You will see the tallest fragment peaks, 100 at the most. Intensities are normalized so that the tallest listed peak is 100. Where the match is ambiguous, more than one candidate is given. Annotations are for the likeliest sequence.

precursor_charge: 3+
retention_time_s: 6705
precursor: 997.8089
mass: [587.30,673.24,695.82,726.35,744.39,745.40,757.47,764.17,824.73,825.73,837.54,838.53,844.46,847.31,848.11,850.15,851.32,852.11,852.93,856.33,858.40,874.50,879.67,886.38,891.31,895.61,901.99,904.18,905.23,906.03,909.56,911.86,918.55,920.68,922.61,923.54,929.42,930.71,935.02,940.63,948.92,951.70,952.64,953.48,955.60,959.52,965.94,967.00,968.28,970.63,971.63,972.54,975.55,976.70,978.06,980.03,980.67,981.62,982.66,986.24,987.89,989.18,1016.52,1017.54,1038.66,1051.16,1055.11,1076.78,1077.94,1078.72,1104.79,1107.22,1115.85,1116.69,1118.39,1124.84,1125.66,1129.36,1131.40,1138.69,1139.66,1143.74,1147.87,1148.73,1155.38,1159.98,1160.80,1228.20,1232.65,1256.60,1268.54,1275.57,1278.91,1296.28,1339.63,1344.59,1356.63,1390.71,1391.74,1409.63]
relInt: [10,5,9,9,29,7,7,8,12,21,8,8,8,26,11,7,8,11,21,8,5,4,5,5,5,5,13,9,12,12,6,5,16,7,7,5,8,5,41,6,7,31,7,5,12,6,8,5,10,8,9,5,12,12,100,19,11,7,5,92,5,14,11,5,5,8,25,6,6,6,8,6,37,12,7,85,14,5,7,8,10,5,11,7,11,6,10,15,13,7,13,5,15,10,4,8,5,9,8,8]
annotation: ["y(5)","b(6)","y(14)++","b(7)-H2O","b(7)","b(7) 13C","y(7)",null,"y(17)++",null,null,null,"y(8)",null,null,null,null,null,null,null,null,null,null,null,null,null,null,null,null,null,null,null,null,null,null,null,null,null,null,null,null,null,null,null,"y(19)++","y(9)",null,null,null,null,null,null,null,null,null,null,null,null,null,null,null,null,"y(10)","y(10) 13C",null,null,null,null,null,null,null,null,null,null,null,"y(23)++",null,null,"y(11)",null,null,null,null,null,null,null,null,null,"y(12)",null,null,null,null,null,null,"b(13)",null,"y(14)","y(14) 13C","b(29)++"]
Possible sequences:
  VN[+0.9840]LSEEAPPGSYVSGISATDGDSGLNANLR, 0.80
  none of these, 0.20
Precursor neutral mass: 2990.405 Da

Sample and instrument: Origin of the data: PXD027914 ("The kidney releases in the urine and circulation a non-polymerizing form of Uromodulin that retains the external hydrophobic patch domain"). Sample origin: Homo sapiens. Sample details: method: Orbitrap Fusion Lumos, trypsin digest, CID. The peptides result from digestion with trypsin. The experiment used CID for fragmentation. MS2 resolution: low (0.5 m/z tolerance).